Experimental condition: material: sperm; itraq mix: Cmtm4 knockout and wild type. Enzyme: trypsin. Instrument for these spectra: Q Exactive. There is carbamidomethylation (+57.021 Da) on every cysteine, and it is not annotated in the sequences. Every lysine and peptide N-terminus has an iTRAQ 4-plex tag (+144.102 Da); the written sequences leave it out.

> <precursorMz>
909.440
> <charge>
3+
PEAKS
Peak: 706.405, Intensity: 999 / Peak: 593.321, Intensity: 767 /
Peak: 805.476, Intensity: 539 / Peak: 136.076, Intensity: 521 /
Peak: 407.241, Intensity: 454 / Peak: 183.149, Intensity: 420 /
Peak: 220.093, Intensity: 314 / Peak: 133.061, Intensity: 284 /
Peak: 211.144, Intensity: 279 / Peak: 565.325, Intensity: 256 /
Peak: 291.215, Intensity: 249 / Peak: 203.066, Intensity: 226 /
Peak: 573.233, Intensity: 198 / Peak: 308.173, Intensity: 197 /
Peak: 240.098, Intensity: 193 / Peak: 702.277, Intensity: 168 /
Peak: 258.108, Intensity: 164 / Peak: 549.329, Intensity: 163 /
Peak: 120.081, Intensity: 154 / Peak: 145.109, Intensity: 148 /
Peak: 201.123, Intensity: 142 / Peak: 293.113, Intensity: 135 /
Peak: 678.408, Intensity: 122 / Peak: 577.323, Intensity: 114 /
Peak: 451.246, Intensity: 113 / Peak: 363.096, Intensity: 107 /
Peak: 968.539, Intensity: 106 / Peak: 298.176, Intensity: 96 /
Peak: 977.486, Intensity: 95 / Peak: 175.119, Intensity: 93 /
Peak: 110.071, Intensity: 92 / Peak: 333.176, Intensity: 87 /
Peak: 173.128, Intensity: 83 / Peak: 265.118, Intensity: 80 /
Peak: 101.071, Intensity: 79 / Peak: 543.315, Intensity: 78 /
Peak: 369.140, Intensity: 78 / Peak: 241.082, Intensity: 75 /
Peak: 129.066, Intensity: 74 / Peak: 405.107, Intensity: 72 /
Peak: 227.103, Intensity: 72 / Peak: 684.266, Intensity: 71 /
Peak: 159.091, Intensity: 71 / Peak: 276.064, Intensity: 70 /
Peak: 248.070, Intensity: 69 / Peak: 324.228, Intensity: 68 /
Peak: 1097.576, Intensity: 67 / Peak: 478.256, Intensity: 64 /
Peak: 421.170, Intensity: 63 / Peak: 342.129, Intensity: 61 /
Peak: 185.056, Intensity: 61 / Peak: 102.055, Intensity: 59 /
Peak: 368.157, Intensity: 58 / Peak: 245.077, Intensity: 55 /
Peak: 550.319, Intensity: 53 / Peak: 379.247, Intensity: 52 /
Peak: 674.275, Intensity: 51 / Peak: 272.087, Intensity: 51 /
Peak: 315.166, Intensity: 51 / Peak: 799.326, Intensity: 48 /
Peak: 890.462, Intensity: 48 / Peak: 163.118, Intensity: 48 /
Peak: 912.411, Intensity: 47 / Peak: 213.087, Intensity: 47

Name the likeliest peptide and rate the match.
- YVWLVYEQEQPLSCDEPILSN	0.99

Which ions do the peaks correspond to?
y1+: 133.061
y2+: 220.093
y3+: 333.176
y5+: 543.315
b1+: 308.173
b2+: 407.241
b3+: 593.321
b4+: 706.405
b5+: 805.476
b6+: 968.539
b7+: 1097.576
y2-NH3+: 203.066
y3-H2O+: 315.166
a2+: 379.247
a3+: 565.325
a4+: 678.408
int(LS-CO): 173.128
int(PL-CO): 183.149
int(LS): 201.123
int(PL): 211.144
int(EP): 227.103
int(EQ-H2O): 240.098
int(DE): 245.077
int(SC): 248.070
int(EQ): 258.108
int(YE-CO): 265.118
int(CD): 276.064
int(YE): 293.113
int(PLS): 298.176
int(PIL): 324.228
int(DEP): 342.129
int(SCD): 363.096
int(CDE): 405.107
int(YEQ): 421.170
int(PLSCD): 573.233
int(PLSCDE): 702.277
Q immonium: 101.071
E immonium: 102.055
Y immonium: 136.076
W immonium: 159.091
cleaved tag: 145.109

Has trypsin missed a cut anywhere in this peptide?
Count: 0.